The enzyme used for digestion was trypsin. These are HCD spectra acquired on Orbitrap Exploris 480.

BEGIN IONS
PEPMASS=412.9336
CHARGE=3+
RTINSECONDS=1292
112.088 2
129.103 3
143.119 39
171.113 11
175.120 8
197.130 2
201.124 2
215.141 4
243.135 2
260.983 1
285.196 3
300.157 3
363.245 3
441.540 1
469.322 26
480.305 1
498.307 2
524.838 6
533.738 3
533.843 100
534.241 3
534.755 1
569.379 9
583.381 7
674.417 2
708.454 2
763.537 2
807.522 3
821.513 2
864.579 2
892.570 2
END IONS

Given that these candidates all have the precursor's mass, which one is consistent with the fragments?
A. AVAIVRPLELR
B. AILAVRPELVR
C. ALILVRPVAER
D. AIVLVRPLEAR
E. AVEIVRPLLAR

The answer is E, AVEIVRPLLAR. How many b and y ions match? 4 for A, 2 for B, 2 for C, 2 for D and 9 for E.

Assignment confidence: 99%
Ions assigned: R-17 immonium = 112.088, a2 = 143.119, b2 = 171.113, y1 = 175.120, int(EI-28) = 215.141, int(EI) = 243.135, y5^2 = 285.196, b3 = 300.157, y6^2 = 363.245, y8^2 = 469.322, int(EIVR) = 498.307, y9-18^2 = 524.838, y9^2 = 533.843, y5 = 569.379, y10^2 = 583.381, y6-17 = 708.454, y7-17 = 807.522